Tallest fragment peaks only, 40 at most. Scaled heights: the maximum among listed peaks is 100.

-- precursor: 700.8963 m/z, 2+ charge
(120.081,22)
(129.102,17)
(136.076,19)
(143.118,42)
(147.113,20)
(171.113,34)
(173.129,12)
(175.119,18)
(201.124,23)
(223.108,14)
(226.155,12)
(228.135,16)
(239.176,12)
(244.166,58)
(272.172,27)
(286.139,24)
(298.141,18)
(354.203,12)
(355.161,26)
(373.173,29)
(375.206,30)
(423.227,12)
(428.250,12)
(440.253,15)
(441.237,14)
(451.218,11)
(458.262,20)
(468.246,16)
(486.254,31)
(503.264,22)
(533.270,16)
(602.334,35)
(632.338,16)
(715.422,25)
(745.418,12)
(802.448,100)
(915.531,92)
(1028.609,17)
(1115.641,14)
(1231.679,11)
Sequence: GIDSLLSIVQMPK
Confidence in the match: about even
Also possible: GLDSLLSIVQMPK - about even
The I/L forms fit the peaks equally well.
Precursor neutral mass: 1399.778 Da
Peak assignments (best match): 129.102 y1-H2O+, 143.118 a2+, 147.113 y1+, 171.113 b2+, 173.129 int SL-CO, 201.124 int SL, 226.155 y2-H2O+, 228.135 int VQ, 244.166 y2+, 286.139 b3+, 355.161 b4-H2O+, 373.173 b4+, 375.206 y3+, 428.250 int SIVQ, 458.262 y8++, 468.246 b5-H2O+, 486.254 b5+, 503.264 y4+, 602.334 y5+, 715.422 y6+, 802.448 y7+, 915.531 y8+, 1028.609 y9+, 1115.641 y10+

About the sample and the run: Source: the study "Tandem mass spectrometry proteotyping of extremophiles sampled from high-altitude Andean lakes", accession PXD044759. Sample conditions: organism: unclassified Chromatiaceae bacterium; strain: isolate SS13; material: cells. enzyme=trypsin. The measurements were made on Q Exactive HF.